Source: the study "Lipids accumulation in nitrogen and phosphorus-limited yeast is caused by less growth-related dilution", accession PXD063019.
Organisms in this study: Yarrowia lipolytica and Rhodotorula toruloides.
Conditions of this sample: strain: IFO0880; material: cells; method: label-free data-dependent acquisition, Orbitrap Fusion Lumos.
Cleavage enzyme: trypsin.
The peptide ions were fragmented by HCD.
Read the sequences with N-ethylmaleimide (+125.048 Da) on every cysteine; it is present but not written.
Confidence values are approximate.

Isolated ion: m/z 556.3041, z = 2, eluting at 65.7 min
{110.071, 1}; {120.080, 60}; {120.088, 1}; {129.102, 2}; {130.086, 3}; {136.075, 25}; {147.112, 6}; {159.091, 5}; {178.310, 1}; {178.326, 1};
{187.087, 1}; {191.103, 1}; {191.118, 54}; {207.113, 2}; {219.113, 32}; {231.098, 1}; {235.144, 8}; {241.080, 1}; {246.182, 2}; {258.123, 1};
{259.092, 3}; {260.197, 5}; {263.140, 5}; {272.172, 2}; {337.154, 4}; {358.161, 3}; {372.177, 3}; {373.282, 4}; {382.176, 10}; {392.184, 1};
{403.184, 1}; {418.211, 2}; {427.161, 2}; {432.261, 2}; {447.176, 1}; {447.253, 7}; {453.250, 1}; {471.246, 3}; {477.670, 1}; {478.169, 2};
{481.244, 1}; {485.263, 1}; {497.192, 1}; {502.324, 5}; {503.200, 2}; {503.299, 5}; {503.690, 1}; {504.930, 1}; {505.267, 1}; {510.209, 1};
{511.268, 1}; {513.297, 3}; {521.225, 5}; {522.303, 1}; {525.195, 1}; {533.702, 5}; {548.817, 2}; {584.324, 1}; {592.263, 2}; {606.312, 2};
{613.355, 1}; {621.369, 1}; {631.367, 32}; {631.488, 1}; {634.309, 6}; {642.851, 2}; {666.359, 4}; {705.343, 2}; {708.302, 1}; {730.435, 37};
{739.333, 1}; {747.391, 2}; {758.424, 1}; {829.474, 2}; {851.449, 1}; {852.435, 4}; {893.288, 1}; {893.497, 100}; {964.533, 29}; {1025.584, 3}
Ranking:
- FAYVEEIIK (confidence 99%)
Elemental formula: C54H82N10O15
Monoisotopic mass: 1110.5961 Da
Precursor error: -2.2 ppm
Matched intensity: 82%
Backbone bonds with an ion: 8 of 8
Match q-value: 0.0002
Order not fixed by the main ion series: none
Assignments: 120.080 [F immonium], 129.102 [y1-18], 130.086 [y1-17], 136.075 [Y immonium], 147.112 [y1], 191.118 [a2], 219.113 [b2], 231.098 [internal-EE-28], 235.144 [internal-YV-28], 241.080 [internal-EE-18], 259.092 [internal-EE], 260.197 [y2], 263.140 [internal-YV], 358.161 [internal-VEE], 372.177 [internal-EEI], 373.282 [y3], 382.176 [b3], 392.184 [internal-YVE], 447.253 [y7(2+)], 453.250 [a4], 471.246 [internal-VEEI], 481.244 [b4], 485.263 [internal-EEII], 502.324 [y4], 521.225 [internal-YVEE], 613.355 [y5-18], 631.367 [y5], 730.435 [y6], 739.333 [b6], 893.497 [y7], 964.533 [y8]